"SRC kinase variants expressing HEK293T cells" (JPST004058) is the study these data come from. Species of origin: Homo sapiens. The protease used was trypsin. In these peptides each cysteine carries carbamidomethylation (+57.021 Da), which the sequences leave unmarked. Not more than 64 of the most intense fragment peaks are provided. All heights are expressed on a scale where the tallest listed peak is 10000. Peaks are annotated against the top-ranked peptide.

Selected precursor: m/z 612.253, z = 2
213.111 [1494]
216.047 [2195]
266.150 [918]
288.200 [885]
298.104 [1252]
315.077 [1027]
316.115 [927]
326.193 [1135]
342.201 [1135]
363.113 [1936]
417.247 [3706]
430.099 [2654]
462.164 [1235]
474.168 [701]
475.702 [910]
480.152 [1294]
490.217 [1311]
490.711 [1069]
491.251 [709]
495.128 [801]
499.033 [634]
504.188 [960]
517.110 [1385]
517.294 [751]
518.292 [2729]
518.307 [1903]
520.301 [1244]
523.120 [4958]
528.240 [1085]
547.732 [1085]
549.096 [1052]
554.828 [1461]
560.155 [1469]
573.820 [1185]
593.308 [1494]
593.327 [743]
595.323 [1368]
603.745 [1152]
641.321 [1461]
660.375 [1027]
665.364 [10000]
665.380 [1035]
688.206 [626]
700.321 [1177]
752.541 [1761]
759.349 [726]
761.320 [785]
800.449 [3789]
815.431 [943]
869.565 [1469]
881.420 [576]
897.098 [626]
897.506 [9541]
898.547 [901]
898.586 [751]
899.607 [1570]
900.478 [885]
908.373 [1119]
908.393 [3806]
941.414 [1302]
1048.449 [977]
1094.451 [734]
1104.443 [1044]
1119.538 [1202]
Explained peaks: 288.200: y2, 298.104: b3-H2O, 316.115: b3, 417.247: y3, 430.099: int. DAY[Phospho], 490.217: y7^2, 491.251: int. FTEI, 518.292: y4, 547.732: y8^2, 603.745: precursor-NH3^2, 665.364: y5, 688.206: b5-H2O, 908.393: y6, 1094.451: y8
Potential peptides:
#1 EDAY[Phospho]FTEIR (99%)
PTMs: phosphorylation on Y4 | Cleavages seen: 7 of 8 | Protein: Histone-lysine N-methyltransferase MECOM (MECOM, Q03112) | Precursor neutral mass: 1222.491 Da | Residues whose order the peaks leave open: I8-R9